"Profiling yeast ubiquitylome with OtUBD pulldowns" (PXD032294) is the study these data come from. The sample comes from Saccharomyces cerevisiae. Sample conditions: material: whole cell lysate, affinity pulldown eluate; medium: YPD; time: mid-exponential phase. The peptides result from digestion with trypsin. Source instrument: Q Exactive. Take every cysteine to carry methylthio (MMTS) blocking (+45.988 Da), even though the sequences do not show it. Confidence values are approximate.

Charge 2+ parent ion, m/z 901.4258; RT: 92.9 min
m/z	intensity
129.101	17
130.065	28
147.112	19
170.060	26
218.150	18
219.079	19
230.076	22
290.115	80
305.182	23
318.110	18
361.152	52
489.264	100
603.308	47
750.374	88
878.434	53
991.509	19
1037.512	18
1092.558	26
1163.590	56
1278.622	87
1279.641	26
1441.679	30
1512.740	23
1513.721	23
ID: AAM(+15.99)AYDATLQFNPSSAK
Confidence: very high
Could also be: none
Mass error: +1.0 ppm
Explained intensity: 82%
Source protein: General transcriptional corepressor CYC8 (CYC8, P14922)
Protein positions: 65-81
Species: Saccharomyces cerevisiae
Observed mass: 1800.837 Da
Residues whose order the peaks leave open: A1-M3, P13-S14
Annotation:
129.101	17	y1-H2O+
130.065	28	none
147.112	19	y1+
170.060	26	none
218.150	18	y2+
219.079	19	int AM(+15.99)
230.076	22	none
290.115	80	b3+
305.182	23	y3+
318.110	18	none
361.152	52	b4+
489.264	100	y5+
603.308	47	y6+
750.374	88	y7+
878.434	53	y8+
991.509	19	y9+
1037.512	18	none
1092.558	26	y10+
1163.590	56	y11+
1278.622	87	y12+
1279.641	26	none
1441.679	30	y13+
1512.740	23	y14+
1513.721	23	none